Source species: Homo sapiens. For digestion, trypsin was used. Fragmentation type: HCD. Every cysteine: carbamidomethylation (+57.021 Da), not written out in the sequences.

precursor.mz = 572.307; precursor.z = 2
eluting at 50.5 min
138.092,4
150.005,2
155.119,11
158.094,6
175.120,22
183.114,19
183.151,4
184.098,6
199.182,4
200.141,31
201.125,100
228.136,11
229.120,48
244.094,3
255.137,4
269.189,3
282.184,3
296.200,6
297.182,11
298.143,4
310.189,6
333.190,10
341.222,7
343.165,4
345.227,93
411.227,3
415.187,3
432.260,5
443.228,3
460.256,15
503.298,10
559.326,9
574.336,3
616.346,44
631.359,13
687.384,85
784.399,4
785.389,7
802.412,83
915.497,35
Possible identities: {"N(deam)LIDAGVDGLR": 0.99}
Modified residues: deamidation on N1
Monoisotopic mass: 1142.5932 Da
Explained intensity: 77%
Backbone bonds with an ion: 8 of 10
From protein: Inosine-5'-monophosphate dehydrogenase 1 (IMPDH1, P20839)
Position in protein: 312-322
Species: Homo sapiens
Order taken from the database: N1-L2, G9-L10
Identified fragments:
m/z 158.09: y(1)-NH3+
m/z 175.12: y(1)+
m/z 201.13: a(2)+
m/z 228.14: int. AGV
m/z 229.12: b(2)+
m/z 244.09: int. DAG
m/z 343.17: int. DAGV
m/z 345.23: y(3)+
m/z 443.23: y(4)-NH3+
m/z 460.26: y(4)+
m/z 559.33: y(5)+
m/z 616.35: y(6)+
m/z 687.38: y(7)+
m/z 784.40: y(8)-H2O+
m/z 785.39: y(8)-NH3+
m/z 802.41: y(8)+
m/z 915.50: y(9)+